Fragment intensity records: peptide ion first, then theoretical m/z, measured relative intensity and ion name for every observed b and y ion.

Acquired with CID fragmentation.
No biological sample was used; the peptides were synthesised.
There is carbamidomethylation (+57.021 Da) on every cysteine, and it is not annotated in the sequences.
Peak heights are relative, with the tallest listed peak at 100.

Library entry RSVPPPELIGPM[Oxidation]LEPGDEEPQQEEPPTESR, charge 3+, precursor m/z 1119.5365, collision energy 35
1953.83=2 (y17);1930.96=2 (b18);1824.79=23 (y16);1670.71=1 (y14);1591.75=3 (b29²⁺);1557.23=7 (y28²⁺);1555.69=6 (y13);1548.23=5 (b28²⁺);1532.81=34 (b14);1507.70=54 (y27²⁺);
1483.71=5 (b27²⁺);1433.18=2 (b26²⁺);1426.64=5 (y12);1410.65=4 (y25²⁺);1403.77=7 (b13);1384.66=4 (b25²⁺);1336.13=100 (b24²⁺);1297.60=32 (y11);1271.61=18 (b23²⁺);1241.06=13 (y22²⁺);
1207.09=14 (b22²⁺);1200.55=4 (y10);1184.52=44 (y21²⁺);1156.01=11 (y20²⁺);1143.65=4 (b11);1107.48=6 (y19²⁺);1079.03=8 (b20²⁺);1072.49=9 (y9);1046.60=20 (b10);1033.96=4 (y18²⁺);
1030.50=32 (b19²⁺);989.58=53 (b9);977.42=6 (y17²⁺);965.98=9 (b18²⁺);944.43=10 (y8);912.90=73 (y16²⁺);901.46=7 (b17²⁺);876.49=11 (b8);864.37=4 (y15²⁺);835.86=1 (y14²⁺);
815.39=13 (y7);778.35=2 (y13²⁺);766.91=22 (b14²⁺);763.41=8 (b7);713.83=2 (y12²⁺);702.39=6 (b13²⁺);686.35=85 (y6);649.30=17 (y11²⁺);645.85=3 (b12²⁺);600.78=1 (y10²⁺);
589.29=3 (y5);537.31=1 (b5);472.72=1 (y8²⁺);440.26=2 (b4);391.19=2 (y3);343.21=6 (b3)

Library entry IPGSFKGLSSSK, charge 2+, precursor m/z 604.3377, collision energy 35
1094.58=4 (y11);1061.56=3 (b11);997.53=15 (y10);974.53=2 (b10);940.51=3 (y9);887.50=2 (b9);853.48=5 (y8);800.47=3 (b8);706.41=5 (y7);687.38=2 (b7);
630.36=6 (b6);578.31=11 (y6);547.80=100 (y11²⁺);531.28=3 (b11²⁺);502.27=2 (b5);499.27=16 (y10²⁺);470.76=2 (y9²⁺);427.24=1 (y8²⁺);408.21=3 (y4);355.20=2 (b4);
344.19=1 (b7²⁺);321.18=1 (y3);268.17=1 (b3)

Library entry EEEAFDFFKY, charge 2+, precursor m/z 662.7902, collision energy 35
1143.50=20 (b9);1066.49=20 (y8);1015.40=34 (b8);937.45=26 (y7);868.34=11 (b7);866.41=64 (y6);721.27=9 (b6);719.34=100 (y5);606.24=15 (b5);604.31=53 (y4);
598.27=4 (y9²⁺);572.25=21 (b9²⁺);533.75=6 (y8²⁺);459.17=6 (b4);457.24=43 (y3);433.71=2 (y6²⁺);388.14=4 (b3);310.18=57 (y2);259.09=7 (b2)

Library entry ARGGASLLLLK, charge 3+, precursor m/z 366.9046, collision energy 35
726.43=4 (b8);686.48=3 (y6);613.34=36 (b7);599.45=12 (y5);500.26=22 (b6);486.36=100 (y4);476.80=15 (b10²⁺);420.26=24 (b9²⁺);413.23=17 (b5);407.77=5 (y8²⁺);
373.28=82 (y3);343.74=18 (y6²⁺);342.19=2 (b4);307.17=34 (b7²⁺);300.23=19 (y5²⁺);260.20=22 (y2);250.63=8 (b6²⁺);243.69=30 (y4²⁺);228.15=4 (b2);207.12=3 (b5²⁺);
187.14=3 (y3²⁺);147.11=9 (y1);130.60=3 (y2²⁺)